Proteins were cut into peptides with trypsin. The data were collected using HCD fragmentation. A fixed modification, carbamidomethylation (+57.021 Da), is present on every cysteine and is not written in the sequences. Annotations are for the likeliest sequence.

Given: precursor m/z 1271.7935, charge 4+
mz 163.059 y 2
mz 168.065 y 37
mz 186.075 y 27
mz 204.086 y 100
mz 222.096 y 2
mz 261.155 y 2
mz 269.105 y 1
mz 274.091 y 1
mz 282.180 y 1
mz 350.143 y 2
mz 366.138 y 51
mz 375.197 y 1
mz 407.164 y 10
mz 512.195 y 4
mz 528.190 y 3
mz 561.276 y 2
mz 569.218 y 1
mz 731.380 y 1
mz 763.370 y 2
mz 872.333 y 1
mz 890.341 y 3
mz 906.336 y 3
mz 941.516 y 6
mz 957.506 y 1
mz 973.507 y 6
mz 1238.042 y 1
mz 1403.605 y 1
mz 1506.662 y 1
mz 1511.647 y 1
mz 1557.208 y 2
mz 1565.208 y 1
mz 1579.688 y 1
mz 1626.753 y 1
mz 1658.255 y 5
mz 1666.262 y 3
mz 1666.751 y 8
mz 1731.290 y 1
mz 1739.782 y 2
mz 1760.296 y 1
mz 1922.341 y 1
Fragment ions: -
Ranked matches: unidentified
Measured neutral mass: 5083.145 Da